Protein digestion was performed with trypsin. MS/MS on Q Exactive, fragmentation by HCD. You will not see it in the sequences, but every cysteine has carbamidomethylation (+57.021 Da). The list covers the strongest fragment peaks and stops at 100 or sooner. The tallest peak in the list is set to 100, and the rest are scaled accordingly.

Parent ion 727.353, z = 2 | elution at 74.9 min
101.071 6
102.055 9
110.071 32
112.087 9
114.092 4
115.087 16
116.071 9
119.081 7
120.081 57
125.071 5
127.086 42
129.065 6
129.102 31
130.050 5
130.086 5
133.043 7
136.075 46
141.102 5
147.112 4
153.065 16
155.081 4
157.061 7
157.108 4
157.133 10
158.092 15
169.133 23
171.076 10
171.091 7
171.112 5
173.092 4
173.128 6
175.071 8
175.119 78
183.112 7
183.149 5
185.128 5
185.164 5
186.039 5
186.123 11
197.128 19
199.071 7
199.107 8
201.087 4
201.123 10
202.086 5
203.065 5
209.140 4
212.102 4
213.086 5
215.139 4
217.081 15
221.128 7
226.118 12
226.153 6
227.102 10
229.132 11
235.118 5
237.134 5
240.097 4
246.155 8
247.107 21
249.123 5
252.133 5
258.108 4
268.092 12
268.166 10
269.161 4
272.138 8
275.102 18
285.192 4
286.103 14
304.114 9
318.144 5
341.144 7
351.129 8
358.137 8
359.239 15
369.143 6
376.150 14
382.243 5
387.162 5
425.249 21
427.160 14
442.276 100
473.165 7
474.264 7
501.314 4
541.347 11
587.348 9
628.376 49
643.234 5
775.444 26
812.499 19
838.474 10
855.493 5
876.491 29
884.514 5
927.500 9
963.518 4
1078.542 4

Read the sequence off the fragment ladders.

Precursor m/z 727.353, charge 2+, neutral mass 1452.691 Da.

y ladder as read from the C-terminus, with water plus a proton (19.018) as the base:
y1 175.119: +156.101 = R
y2 246.155: +71.036 = A
y4 442.276: +196.121 = a gap that fits P + V (order open)
y5 541.347: +99.071 = V
y6 628.376: +87.029 = S
y7 775.444: +147.068 = F
y8 876.491: +101.047 = T
y9 963.518: +87.027 = S
y10 1078.542: +115.024 = D
Interval from the last y ion to the full peptide (MH+): 375.16 = an unresolved gap

b ions in order from the N-terminus, measured from a proton (1.007):
b? 275.102: +274.095 = an unresolved gap
b? 376.150: +101.048 = T

That gives <274.095>TDSTFSV<196.121>AR; these steps do not settle the rest.

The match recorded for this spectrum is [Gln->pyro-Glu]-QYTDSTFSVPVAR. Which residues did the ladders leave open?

- [Gln->pyro-Glu]-QY: calculated 274.095, observed 274.095
- PV: calculated 196.121, observed 196.121
Total: 1452.689 Da calculated, 1452.691 Da from the precursor.

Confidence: 99%
Annotation: 175.119 [y1+], 246.155 [y2+], 442.276 [y4+], 541.347 [y5+], 628.376 [y6+], 775.444 [y7+], 876.491 [y8+], 963.518 [y9+], 1078.542 [y10+], 275.102 [b2+], 376.150 [b3+], 157.108 [y1-H2O+], 158.092 [y1-NH3+], 229.132 [y2-NH3+], 425.249 [y4-NH3+], 358.137 [b3-H2O+], 473.165 [b4-H2O+], 247.107 [a2+], 169.133 [VP-CO internal], 171.112 [VA internal], 175.071 [DS-CO internal], 197.128 [VP internal], 199.071 [TD-H2O internal], 203.065 [DS internal], 217.081 [TD internal], 221.128 [TF-CO internal], 249.123 [TF internal], 268.166 [PVA internal], 286.103 [TDS-H2O internal], 304.114 [TDS internal], 101.071 [immonium Q], 112.087 [immonium R-NH3], 120.081 [immonium F], 136.075 [immonium Y]